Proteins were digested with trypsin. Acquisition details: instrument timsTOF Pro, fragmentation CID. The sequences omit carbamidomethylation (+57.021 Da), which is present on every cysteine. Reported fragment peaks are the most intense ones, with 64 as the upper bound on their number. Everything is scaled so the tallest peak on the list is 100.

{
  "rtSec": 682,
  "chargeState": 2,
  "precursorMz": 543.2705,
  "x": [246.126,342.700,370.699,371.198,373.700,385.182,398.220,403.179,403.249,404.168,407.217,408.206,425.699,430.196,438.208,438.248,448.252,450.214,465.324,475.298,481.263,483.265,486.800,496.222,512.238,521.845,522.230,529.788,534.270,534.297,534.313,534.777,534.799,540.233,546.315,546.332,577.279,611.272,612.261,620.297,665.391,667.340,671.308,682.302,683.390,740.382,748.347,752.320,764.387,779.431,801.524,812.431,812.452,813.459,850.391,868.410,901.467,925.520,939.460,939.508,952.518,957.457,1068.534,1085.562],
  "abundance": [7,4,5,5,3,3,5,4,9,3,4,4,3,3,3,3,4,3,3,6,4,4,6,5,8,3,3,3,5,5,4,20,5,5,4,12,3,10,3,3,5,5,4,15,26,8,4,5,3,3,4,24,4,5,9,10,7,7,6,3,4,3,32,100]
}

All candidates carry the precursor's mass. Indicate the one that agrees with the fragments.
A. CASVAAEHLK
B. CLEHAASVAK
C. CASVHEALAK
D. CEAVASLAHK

Answer: B
Compare the matched b and y ions: 1 for A, 8 for B, 2 for C and 1 for D.

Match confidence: 99%
Annotation:
m/z 683.390: y7
m/z 812.431: y8
m/z 534.777: prec-NH3++
m/z 682.302: b6
m/z 546.332: y6
m/z 611.272: b5
m/z 868.410: b8
m/z 850.391: b8-H2O
m/z 512.238: a4
m/z 925.520: y9
m/z 246.126: a2
m/z 939.460: b9
m/z 475.298: y5
m/z 534.270: prec-H2O++
m/z 540.233: b4
m/z 665.391: y7-H2O
m/z 425.699: b8-H2O++